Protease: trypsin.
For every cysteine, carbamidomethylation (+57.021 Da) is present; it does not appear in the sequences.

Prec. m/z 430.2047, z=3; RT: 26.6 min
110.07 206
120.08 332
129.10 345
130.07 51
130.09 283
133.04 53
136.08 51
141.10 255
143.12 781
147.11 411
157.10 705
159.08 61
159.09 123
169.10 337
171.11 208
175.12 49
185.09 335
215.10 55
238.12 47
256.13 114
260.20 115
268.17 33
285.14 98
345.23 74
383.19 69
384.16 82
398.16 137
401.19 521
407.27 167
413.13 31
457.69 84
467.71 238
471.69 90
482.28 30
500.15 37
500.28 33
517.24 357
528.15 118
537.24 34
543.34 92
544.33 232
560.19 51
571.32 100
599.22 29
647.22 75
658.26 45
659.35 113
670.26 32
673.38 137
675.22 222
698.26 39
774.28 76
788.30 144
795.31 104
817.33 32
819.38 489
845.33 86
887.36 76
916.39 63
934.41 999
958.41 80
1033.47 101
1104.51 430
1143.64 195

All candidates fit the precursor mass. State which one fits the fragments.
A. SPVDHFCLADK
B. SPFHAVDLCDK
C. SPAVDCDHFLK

The answer is C. Totals of matched b and y ions: 3 for A, 3 for B and 13 for C.

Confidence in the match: very high
Annotation:
m/z 147.11: y1
m/z 260.20: y2
m/z 407.27: y3
m/z 544.33: y4
m/z 659.35: y5
m/z 819.38: y6
m/z 934.41: y7
m/z 467.71: y7++
m/z 1033.47: y8
m/z 517.24: y8++
m/z 1104.51: y9
m/z 185.09: b2
m/z 256.13: b3
m/z 129.10: y1-H2O
m/z 130.09: y1-NH3
m/z 401.19: y6-H2O++
m/z 916.39: y7-H2O
m/z 238.12: b3-H2O
m/z 157.10: a2
m/z 141.10: internal PA-CO
m/z 143.12: internal AV-CO
m/z 169.10: internal PA
m/z 171.11: internal AV
m/z 215.10: internal VD
m/z 268.17: internal PAV
m/z 285.14: internal HF
m/z 383.19: internal PAVD
m/z 413.13: internal CDH
m/z 528.15: internal DCDH
m/z 560.19: internal CDHF
m/z 110.07: immonium H
m/z 120.08: immonium F
m/z 133.04: immonium C(cam)